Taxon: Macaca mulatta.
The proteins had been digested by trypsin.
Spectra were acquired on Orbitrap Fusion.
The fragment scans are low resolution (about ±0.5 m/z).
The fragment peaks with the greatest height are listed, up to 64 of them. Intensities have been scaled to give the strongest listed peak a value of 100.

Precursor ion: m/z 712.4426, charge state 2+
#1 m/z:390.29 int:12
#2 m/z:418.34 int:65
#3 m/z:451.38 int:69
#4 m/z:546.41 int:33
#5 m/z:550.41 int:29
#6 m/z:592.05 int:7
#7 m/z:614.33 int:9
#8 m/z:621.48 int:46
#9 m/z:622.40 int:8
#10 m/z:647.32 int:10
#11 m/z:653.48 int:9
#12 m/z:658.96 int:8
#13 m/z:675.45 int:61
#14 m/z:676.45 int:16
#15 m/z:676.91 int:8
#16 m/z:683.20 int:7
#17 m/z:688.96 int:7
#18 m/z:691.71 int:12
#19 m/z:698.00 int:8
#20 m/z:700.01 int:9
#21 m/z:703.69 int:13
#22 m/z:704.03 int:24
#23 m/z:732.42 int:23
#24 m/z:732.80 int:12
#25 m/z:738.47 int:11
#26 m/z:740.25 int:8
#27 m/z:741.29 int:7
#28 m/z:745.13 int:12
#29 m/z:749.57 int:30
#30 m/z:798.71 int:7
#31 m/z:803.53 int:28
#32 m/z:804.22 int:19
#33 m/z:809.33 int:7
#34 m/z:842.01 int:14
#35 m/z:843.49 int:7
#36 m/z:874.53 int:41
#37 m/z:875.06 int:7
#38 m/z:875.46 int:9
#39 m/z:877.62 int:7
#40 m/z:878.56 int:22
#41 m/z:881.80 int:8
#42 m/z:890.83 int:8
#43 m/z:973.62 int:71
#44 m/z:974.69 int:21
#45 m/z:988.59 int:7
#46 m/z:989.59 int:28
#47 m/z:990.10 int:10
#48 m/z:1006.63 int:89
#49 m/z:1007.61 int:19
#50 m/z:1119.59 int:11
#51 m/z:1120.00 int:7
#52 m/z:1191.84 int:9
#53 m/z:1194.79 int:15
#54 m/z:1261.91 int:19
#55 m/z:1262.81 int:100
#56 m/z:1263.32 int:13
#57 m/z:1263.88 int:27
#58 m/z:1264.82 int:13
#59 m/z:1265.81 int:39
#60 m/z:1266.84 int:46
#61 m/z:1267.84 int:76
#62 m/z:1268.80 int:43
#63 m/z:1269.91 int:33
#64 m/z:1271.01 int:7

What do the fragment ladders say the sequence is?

The 2+ precursor ion, m/z 712.4426, has neutral mass 1422.871 Da.

y series, read from the C-terminus, starting from water plus a proton (19.018):
y1 451.38: +432.36 = K(+304.21)
y2 550.41: +99.03 = V
y3 621.48: +71.07 = A
y4 749.57: +128.09 = Q
y5 878.56: +128.99 = E
y6 1006.63: +128.07 = Q
Subtracting the last y ion from MH+: 417.25 = L/I with the terminal +304.21

The b series goes from the N-terminus, and its starting value is a proton (1.007):
b1 418.34: +417.33 = L/I with the terminal +304.21
b2 546.41: +128.07 = Q
b3 675.45: +129.04 = E
b4 803.53: +128.08 = Q
b5 874.53: +71.00 = A
b6 973.62: +99.09 = V
Delta (MH+ - H2O - last b): 432.25 = K(+304.21)

Peptide matched to the spectrum: [+304.2071]-IQEQAVK[+304.2071], computed mass 1422.869 Da. The steps do not tell L from I, so the letters chosen there are not shown by the ladders.

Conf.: 99%
Interpreted peaks: {"451.38": "y1", "550.41": "y2", "621.48": "y3", "749.57": "y4", "878.56": "y5", "1006.63": "y6", "418.34": "b1", "546.41": "b2", "675.45": "b3", "803.53": "b4", "874.53": "b5", "973.62": "b6", "988.59": "y6-H2O", "989.59": "y6-NH3", "390.29": "a1", "703.69": "p-H2O^2", "622.40": "y3 13C", "676.45": "b3 13C", "974.69": "b6 13C", "1007.61": "y6 13C"}